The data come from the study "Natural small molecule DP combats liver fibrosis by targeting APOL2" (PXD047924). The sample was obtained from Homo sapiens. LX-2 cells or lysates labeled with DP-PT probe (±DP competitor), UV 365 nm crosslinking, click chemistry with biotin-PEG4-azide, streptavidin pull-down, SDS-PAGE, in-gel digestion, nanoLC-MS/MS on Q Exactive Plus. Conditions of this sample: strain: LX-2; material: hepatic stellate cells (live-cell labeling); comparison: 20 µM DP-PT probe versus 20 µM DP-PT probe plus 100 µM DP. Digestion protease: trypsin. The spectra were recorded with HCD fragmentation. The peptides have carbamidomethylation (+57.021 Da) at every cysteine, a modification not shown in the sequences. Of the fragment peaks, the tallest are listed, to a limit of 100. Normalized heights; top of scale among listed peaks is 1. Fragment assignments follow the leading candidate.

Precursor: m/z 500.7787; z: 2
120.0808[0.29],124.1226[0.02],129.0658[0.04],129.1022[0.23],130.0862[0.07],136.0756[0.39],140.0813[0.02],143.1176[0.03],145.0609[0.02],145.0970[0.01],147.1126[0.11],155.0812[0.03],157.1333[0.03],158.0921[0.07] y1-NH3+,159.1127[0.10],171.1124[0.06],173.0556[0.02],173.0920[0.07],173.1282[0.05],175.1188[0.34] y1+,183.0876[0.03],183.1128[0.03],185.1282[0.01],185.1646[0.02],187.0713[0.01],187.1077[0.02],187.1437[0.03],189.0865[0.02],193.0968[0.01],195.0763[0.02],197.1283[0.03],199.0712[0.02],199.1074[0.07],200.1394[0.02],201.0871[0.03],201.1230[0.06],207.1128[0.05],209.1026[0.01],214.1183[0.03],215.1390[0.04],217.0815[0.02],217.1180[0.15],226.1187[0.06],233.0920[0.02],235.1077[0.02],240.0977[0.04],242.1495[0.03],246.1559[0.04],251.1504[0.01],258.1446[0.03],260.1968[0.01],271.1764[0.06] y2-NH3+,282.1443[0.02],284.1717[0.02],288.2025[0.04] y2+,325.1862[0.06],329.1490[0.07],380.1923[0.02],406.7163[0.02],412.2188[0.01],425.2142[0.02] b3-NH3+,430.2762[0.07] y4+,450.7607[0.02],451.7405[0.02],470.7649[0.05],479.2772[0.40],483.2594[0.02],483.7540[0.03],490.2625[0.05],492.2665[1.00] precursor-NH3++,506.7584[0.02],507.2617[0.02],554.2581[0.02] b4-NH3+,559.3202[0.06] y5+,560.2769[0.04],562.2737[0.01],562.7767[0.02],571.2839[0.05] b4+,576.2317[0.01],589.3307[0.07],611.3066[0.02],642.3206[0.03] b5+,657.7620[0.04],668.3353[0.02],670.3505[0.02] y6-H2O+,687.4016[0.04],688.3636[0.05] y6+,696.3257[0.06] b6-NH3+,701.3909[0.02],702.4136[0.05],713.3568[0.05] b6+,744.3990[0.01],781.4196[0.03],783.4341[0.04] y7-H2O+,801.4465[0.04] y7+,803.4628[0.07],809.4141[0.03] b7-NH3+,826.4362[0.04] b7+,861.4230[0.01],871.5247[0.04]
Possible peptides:
#1 [Carbamyl]-RLEEAALR: 0.85
Modifications: carbamylation on the N-terminus
Molecular formula: C41H73N15O14
Theoretical neutral mass: 999.5461 Da
Error: -3.3 ppm
Explained intensity: 35%
Cleavages seen: 7 of 7
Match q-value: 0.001
Protein: PAT complex subunit CCDC47 (CCDC47, Q96A33)
Location: 455-462
Species: Homo sapiens
Precursor neutral mass: 999.543 Da